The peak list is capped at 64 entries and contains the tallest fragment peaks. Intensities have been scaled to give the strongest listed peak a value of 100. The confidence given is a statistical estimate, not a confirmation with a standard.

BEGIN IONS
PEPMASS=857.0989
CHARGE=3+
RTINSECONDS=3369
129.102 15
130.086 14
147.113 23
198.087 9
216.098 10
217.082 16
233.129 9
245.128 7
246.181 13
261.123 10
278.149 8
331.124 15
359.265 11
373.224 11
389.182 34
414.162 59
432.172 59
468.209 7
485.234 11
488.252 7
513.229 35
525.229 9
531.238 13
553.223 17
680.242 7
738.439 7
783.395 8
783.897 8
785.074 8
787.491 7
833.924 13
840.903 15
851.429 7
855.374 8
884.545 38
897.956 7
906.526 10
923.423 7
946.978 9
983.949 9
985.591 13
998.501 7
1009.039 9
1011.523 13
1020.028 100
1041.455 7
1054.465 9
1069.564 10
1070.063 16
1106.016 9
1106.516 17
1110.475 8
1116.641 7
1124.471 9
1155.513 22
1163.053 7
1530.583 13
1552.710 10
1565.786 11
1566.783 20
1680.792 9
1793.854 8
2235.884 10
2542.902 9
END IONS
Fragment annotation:
y1 147.113
y2 246.181
y3 359.265
y7 787.491
y8 884.545
y9 985.591
y10 1116.641
y14 1565.786
y14(2+) 783.395
y15(2+) 833.924
y18(2+) 1020.028
y19(2+) 1069.564
y21(3+) 785.074
b2 217.082
b3 331.124
b4 432.172
b5 531.238
b20(2+) 1106.016
y1-H2O 129.102
y1-NH3 130.086
y18-NH3(2+) 1011.523
b4-H2O 414.162
b5-H2O 513.229
p-NH3(3+) 851.429
internal NT-H2O 198.087
internal NT 216.098
internal PF 245.128
internal PFK 373.224
y14(2+) 13C 783.897
y19(2+) 13C 1070.063
b20(2+) 13C 1106.516
y14 13C 1566.783
Best match: TDNTVPFKTPSNEMTPVTIDLVK, carrying a sodium ion in place of a proton (+21.982 Da) at an undetermined site [0.90]
Protein's organism: Homo sapiens | Precursor neutral mass: 2568.275 Da

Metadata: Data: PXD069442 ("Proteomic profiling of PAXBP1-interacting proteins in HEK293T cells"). Species sampled: Homo sapiens. Experimental condition: strain: HEK293T; material: cells; extract: in-gel tryptic digest of gel slices. Peptides were produced with trypsin as the protease. Acquisition: HCD on Orbitrap Fusion.